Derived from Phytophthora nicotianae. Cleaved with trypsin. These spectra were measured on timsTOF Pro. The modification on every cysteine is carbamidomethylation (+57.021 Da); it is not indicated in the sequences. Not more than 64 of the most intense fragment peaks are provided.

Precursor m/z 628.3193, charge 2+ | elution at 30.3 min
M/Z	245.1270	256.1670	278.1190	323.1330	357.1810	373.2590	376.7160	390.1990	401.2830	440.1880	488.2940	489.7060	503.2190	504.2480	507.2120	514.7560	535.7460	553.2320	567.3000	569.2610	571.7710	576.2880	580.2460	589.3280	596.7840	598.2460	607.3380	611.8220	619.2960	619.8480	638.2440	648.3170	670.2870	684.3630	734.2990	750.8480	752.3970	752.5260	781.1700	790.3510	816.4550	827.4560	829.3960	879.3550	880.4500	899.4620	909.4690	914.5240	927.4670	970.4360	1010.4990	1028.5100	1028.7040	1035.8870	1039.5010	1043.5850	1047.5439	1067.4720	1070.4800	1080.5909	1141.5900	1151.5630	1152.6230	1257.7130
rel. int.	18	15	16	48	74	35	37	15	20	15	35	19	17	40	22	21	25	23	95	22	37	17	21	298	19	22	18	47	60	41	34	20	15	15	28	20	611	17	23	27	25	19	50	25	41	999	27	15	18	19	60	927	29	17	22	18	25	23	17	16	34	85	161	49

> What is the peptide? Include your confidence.
NLEFYTDVVR, very high, 99%

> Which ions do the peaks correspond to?
899.4620 [y(7)], 1028.5100 [y(8)], 752.3970 [y(6)], 589.3280 [y(5)], 357.1810 [b(3)], 1010.4990 [y(8)-H2O], 504.2480 [b(4)], 373.2590 [y(3)], 1141.5900 [y(9)], 514.7560 [y(8)++]